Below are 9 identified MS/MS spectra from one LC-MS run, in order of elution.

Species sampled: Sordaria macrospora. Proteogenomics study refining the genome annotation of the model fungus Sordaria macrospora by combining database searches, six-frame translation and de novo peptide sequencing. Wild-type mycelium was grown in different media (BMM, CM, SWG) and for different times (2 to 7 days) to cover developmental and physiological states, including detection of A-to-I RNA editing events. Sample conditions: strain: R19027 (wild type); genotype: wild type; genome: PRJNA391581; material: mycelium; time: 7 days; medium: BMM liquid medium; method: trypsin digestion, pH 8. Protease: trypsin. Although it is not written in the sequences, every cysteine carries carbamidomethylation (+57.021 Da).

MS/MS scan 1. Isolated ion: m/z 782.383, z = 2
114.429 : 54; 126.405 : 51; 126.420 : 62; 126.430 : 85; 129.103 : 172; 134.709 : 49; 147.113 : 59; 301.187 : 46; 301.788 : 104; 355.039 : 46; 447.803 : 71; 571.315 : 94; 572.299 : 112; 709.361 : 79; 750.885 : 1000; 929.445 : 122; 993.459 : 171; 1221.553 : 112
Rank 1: KGSALDHGYAQAM(ox)AK (90%)
Peak annotations: y1-H2O = 129.10, b9 = 929.45, b6 = 572.30, b7 = 709.36, y1 = 147.11, y3-CH4SO = 301.19

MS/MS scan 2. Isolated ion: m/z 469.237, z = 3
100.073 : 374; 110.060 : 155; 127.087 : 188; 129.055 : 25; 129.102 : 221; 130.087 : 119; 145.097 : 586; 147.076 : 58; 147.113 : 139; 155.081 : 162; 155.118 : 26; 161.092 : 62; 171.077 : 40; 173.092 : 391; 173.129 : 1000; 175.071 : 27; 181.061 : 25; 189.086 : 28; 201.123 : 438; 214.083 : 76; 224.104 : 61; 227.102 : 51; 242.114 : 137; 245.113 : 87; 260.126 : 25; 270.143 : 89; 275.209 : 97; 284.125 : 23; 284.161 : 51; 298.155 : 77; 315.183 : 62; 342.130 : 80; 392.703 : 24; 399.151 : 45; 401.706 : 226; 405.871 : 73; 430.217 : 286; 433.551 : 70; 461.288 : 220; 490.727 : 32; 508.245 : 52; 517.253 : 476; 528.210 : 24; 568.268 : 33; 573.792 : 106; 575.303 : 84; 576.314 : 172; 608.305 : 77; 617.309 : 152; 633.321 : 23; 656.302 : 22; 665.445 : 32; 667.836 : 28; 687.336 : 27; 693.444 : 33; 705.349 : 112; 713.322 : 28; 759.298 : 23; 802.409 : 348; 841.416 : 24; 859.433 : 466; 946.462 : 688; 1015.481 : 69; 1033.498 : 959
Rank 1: ATSLSSGPEDWKK (99%)
Peak annotations: int(SL-CO) = 173.13, y9 = 1033.50, y8 = 946.46, a2 = 145.10, y9++ = 517.25, y7 = 859.43, int(SL) = 201.12, b2 = 173.09, y6 = 802.41, y7++ = 430.22, y6++ = 401.71, y1-H2O = 129.10, y3 = 461.29, y4 = 576.31, b2-H2O = 155.08, y11++ = 617.31, y1 = 147.11, b3-H2O = 242.11, y1-NH3 = 130.09, y5 = 705.35, y10++ = 573.79, y2 = 275.21, int(PED) = 342.13, y11-H2O++ = 608.31, y9-H2O = 1015.48, int(TS-CO) = 161.09, int(WK) = 315.18, int(SS-CO) = 147.08, y9-H2O++ = 508.25, int(PE) = 227.10, int(GPED) = 399.15, int(TS-H2O) = 171.08, int(TS) = 189.09, y12++ = 667.84, int(SS) = 175.07, b3 = 260.13, y6-H2O++ = 392.70, y7-H2O = 841.42, int(PEDW) = 528.21, int(GPE) = 284.13, int(PEDWK) = 656.30

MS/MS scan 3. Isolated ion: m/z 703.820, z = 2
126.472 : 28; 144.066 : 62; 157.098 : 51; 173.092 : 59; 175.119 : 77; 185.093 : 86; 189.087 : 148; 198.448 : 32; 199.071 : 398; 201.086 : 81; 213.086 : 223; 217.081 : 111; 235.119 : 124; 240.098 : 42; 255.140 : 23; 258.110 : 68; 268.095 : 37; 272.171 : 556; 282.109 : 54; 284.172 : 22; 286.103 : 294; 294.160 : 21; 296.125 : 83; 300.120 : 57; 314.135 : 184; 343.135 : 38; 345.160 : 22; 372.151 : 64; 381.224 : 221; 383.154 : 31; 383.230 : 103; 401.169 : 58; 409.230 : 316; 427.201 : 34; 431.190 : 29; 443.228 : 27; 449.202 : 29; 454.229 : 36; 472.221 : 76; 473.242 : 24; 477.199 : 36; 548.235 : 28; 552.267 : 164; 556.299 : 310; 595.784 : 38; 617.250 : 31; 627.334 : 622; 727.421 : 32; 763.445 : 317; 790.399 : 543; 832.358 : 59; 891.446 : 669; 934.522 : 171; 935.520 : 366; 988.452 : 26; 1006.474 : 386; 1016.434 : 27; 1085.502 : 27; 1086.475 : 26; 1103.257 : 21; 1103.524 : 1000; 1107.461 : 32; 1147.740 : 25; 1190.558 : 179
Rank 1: DTSPDTYAFHPR (99%)
Peak annotations: y9 = 1103.52, y7 = 891.45, y5 = 627.33, y2 = 272.17, y6 = 790.40, b2-H2O = 199.07, y8 = 1006.47, y3 = 409.23, y4 = 556.30, b3-H2O = 286.10, int(PD) = 213.09, int(PDT) = 314.14, y10 = 1190.56, y9++ = 552.27, a2 = 189.09, int(HP) = 235.12, b2 = 217.08, int(SP) = 185.09, int(PDT-H2O) = 296.13, y1 = 175.12, b4 = 401.17, int(SPD) = 300.12, int(SPD-H2O) = 282.11, int(SP-CO) = 157.10, y10++ = 595.78, int(PDTY) = 477.20, b4-H2O = 383.15, int(PDTYA) = 548.24

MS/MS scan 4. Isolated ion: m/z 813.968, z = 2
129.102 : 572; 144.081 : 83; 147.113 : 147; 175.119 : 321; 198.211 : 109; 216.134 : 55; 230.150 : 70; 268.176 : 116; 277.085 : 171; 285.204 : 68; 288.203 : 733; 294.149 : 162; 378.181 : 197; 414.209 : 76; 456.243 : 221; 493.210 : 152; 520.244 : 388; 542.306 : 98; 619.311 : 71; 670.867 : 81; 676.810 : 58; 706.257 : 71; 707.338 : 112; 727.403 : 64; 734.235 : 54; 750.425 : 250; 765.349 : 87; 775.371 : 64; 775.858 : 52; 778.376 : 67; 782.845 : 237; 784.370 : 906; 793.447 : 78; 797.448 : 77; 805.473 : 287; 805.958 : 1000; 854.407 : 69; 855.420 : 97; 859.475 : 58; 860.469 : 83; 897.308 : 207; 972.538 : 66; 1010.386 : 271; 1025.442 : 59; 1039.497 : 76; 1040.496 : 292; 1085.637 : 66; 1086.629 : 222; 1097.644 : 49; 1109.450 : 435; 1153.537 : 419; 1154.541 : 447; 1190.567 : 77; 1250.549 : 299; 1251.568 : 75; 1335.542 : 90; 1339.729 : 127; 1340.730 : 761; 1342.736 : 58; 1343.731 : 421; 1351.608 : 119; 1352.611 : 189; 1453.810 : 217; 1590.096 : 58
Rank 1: KRQELISQLNEIR (90%)
Peak annotations: y2 = 288.20, y1 = 175.12, b11 = 1339.73, b2-NH3 = 268.18, b4 = 542.31, b2 = 285.20, y8 = 972.54, y9 = 1085.64, y11 = 1342.74, y7 = 859.48

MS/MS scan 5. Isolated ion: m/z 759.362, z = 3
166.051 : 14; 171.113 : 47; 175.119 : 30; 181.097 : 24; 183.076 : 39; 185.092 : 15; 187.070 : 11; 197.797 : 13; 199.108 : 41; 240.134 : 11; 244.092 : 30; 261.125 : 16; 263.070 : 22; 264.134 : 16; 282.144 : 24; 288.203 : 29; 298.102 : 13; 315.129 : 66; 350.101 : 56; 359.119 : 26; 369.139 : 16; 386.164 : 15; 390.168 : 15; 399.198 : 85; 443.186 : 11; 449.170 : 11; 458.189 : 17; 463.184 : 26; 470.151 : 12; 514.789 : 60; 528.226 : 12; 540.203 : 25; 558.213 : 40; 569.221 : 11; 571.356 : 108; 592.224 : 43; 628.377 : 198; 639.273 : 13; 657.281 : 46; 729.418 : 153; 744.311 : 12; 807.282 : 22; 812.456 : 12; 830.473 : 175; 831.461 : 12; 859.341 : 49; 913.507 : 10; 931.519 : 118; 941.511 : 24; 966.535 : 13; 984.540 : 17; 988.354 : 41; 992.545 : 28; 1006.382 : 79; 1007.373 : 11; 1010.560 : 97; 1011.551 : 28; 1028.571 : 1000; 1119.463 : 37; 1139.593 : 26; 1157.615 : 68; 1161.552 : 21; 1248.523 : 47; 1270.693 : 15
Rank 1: AQDAGDVSDM(ox)LEPTTTGPSVLR (99%)
Peak annotations: y10 = 1028.57, y6 = 628.38, y8 = 830.47, y7 = 729.42, y9 = 931.52, y5 = 571.36, y10-H2O = 1010.56, b10 = 1006.38, y11 = 1157.62, b3 = 315.13, y10++ = 514.79, int(SDM(ox)) = 350.10, b9 = 859.34, int(PT-CO) = 171.11, b12 = 1248.52, b7 = 657.28, int(PT) = 199.11, b10-H2O = 988.35, b6 = 558.21, b2-NH3 = 183.08, b11 = 1119.46, y1 = 175.12, int(QD) = 244.09, y2 = 288.20, y10-NH3 = 1011.55, y11-H2O = 1139.59, int(SDM(ox)L) = 463.18, int(DAGD) = 359.12, b6-H2O = 540.20, int(PT-H2O) = 181.10, int(DM(ox)) = 263.07, int(M(ox)L) = 261.13, b4-NH3 = 369.14, int(M(ox)LE) = 390.17, b4 = 386.16, int(PS) = 185.09, y12 = 1270.69, b3-NH3 = 298.10, b7-H2O = 639.27, b8 = 744.31, y8-H2O = 812.46, int(VSDM(ox)) = 449.17, int(DA) = 187.07, b5 = 443.19, y9-H2O = 913.51

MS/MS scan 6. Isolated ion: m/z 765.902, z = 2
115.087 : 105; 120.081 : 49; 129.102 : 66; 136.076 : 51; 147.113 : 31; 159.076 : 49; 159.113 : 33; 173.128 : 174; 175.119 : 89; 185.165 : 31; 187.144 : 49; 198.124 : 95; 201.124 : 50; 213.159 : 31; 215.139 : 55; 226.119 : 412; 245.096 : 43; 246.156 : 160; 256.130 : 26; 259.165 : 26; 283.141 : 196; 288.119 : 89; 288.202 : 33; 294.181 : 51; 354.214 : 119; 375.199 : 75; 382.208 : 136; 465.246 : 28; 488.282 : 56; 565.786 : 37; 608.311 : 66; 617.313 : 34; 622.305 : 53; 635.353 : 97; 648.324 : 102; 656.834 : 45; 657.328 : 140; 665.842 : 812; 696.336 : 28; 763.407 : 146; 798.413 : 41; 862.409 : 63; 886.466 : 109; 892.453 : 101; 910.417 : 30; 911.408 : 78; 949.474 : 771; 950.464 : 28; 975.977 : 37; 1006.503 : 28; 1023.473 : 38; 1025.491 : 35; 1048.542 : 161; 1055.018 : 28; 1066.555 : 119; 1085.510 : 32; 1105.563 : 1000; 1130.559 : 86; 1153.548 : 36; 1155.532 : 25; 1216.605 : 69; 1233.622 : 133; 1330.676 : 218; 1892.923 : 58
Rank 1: SLPQGVGEQFLEAR (99%)
Peak annotations: y10 = 1105.56, y12++ = 665.84, y8 = 949.47, int(PQ) = 226.12, y12 = 1330.68, int(PQG) = 283.14, a2 = 173.13, y9 = 1048.54, y2 = 246.16, y6 = 763.41, y12-NH3++ = 657.33, int(PQGV) = 382.21, y11 = 1233.62, y7 = 892.45, y5 = 635.35, int(PQ-CO) = 198.12, y1 = 175.12, y3 = 375.20, y11-NH3 = 1216.61, y11-H2O++ = 608.31, y4 = 488.28, b2 = 201.12, immonium F = 120.08, y12-H2O++ = 656.83, y11++ = 617.31, b5-H2O = 465.25

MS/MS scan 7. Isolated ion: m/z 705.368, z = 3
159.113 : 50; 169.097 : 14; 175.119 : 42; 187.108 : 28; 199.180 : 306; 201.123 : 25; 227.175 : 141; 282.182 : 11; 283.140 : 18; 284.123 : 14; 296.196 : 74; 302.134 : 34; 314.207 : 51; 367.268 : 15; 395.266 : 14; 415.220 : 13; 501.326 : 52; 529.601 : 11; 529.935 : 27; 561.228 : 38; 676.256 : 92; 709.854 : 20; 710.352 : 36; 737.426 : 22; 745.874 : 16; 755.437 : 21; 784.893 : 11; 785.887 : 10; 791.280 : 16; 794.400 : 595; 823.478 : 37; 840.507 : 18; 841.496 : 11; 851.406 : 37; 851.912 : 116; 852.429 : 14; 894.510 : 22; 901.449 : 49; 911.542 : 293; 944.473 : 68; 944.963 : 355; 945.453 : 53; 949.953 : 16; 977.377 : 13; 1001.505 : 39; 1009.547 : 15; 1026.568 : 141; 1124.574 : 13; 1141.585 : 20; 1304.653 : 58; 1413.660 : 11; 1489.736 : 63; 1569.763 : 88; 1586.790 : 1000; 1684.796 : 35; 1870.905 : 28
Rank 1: LLSVDPANYDDAPLEGIRR (99%)
Peak annotations: y14 = 1586.79, a2 = 199.18, y8 = 911.54, b2 = 227.18, y9 = 1026.57, int(PANYDD) = 676.26, y14-NH3 = 1569.76, b3-H2O = 296.20, y13 = 1489.74, y11 = 1304.65, y4 = 501.33, b3 = 314.21, int(SV-CO) = 159.11, y1 = 175.12, int(PANYD) = 561.23, y7-NH3 = 823.48, y15++ = 851.41, y15-NH3 = 1684.80, int(SVD) = 302.13, y17-NH3 = 1870.91, int(SV) = 187.11, int(LS) = 201.12, y8-NH3 = 894.51, y12++ = 709.85, y10 = 1141.59, int(PAN) = 283.14, y7 = 840.51, y9-NH3 = 1009.55, int(PA) = 169.10, b4-H2O = 395.27, int(DPA) = 284.12, int(LSVD) = 415.22, y10-NH3 = 1124.57, int(APL) = 282.18, y14-H2O++ = 784.89

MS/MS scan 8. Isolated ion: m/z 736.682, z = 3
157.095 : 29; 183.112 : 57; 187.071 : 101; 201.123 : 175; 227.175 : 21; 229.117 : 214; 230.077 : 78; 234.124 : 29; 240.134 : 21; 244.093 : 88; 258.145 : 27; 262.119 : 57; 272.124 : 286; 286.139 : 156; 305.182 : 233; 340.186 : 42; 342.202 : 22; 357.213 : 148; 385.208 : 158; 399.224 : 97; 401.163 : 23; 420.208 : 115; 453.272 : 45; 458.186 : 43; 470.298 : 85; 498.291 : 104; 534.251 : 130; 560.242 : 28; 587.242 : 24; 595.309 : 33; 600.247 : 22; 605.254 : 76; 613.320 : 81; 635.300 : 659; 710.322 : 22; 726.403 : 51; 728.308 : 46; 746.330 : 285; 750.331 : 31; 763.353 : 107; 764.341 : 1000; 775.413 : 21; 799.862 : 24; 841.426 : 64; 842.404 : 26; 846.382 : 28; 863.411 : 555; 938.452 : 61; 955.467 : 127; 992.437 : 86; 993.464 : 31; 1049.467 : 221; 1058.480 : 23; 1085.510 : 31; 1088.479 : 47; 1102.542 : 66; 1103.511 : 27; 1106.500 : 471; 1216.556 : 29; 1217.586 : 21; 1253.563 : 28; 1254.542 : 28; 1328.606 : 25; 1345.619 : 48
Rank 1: VGDLIDLDNFGGEVETNDGTK (99%)
Peak annotations: y7 = 764.34, y6 = 635.30, y8 = 863.41, y11 = 1106.50, b3 = 272.12, y7-H2O = 746.33, y3 = 305.18, y10 = 1049.47, int(DL) = 229.12, int(DL-CO) = 201.12, b4 = 385.21, int(GDL) = 286.14, a4 = 357.21, y5 = 534.25, b9 = 955.47, y4 = 420.21, b5 = 498.29, int(GE) = 187.07, int(GDLI) = 399.22, int(GGE) = 244.09, a5 = 470.30, b6 = 613.32, int(DN) = 230.08, b10 = 1102.54, b8 = 841.43, b9-NH3 = 938.45, int(NF) = 262.12, b7 = 726.40, b13 = 1345.62, y11-H2O = 1088.48, int(DLDN) = 458.19, b6-H2O = 595.31, b10-NH3 = 1085.51, int(NF-CO) = 234.12, b2 = 157.10, y8-NH3 = 846.38, y12 = 1253.56, b13-NH3 = 1328.61, int(DLI) = 342.20, int(LI) = 227.18

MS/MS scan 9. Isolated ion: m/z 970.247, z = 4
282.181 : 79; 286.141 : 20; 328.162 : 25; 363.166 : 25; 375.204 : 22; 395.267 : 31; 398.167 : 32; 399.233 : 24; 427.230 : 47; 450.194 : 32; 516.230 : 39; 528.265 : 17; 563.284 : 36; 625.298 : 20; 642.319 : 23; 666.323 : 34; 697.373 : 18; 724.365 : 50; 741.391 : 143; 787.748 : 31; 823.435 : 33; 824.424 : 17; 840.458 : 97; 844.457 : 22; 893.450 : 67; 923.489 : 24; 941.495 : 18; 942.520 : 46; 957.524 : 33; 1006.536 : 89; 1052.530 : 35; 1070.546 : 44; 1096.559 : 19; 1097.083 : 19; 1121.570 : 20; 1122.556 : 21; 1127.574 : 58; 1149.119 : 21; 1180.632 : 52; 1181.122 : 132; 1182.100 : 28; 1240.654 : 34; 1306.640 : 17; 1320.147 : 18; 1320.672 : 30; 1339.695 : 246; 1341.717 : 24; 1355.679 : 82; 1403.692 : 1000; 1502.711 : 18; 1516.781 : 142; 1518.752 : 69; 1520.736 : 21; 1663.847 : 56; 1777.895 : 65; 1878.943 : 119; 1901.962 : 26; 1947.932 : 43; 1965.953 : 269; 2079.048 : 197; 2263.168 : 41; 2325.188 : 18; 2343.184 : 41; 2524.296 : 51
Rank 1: AAQGVTNVVTEGIDYPALLSTNFLPGGADLGGISEM(ox)KR (99%)
Peak annotations: y14 = 1403.69, y19 = 1965.95, y14-CH4SO = 1339.70, y20 = 2079.05, b8 = 741.39, y15 = 1516.78, y18 = 1878.94, b9 = 840.46, y9 = 1006.54, b14 = 1355.68, int(PAL) = 282.18, b15 = 1518.75, y8 = 893.45, y17 = 1777.90, b12 = 1127.57, y16 = 1663.85, y23++ = 1180.63, b8-NH3 = 724.37, b5 = 427.23, b11 = 1070.55, y23-NH3 = 2343.18, y22 = 2263.17, b11-H2O = 1052.53, b13 = 1240.65, y5 = 666.32, b9-NH3 = 823.44, int(PGGAD) = 398.17, int(PALL) = 395.27, y19-CH4SO = 1901.96, b4 = 328.16, int(TNF) = 363.17, a5 = 399.23, b10-H2O = 923.49, b7 = 642.32, int(NFL) = 375.20, int(GID) = 286.14, y10 = 1121.57, b7-NH3 = 625.30, y21++ = 1096.56, b10 = 941.50, y13 = 1306.64